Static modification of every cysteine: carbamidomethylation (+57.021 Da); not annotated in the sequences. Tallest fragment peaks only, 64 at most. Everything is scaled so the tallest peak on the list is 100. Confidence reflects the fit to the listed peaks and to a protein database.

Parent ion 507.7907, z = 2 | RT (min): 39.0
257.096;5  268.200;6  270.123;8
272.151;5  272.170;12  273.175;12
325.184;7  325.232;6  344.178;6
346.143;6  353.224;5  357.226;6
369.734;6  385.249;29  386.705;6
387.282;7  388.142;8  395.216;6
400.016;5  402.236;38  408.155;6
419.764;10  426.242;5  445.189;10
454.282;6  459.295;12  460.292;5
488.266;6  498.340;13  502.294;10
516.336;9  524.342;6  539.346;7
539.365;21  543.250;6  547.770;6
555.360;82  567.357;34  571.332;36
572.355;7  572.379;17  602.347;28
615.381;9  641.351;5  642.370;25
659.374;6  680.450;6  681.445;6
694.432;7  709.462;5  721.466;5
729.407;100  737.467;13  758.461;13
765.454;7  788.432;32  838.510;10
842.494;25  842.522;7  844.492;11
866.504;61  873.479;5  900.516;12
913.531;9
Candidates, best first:
1. TALSAWLPR, probability 99%
Mods: none | Formula: C47H75N13O12 | Explained intensity: 26% | Backbone bonds with an ion: 7 of 8 | Neutral mass: 1013.567 Da
Peaks accounted for: y2 at 272.17, y3 at 385.25, b5-H2O at 426.24, y4 at 571.33, y5 at 642.37, y6 at 729.41, y7 at 842.49, y8 at 913.53
Further peaks fit a co-eluting peptide: TVRPILGEVGILPR (3+, m/z 507.31): b3 at 357.23, y4 at 498.34, y5 at 555.36, b5 at 567.36, b7 at 737.47, b8 at 866.50

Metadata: Sample origin: Caulobacter vibrioides NA1000. The sample: strain: NA1000; material: whole cells. The digesting enzyme was trypsin. The mass spectrometer used for acquisition was timsTOF Pro.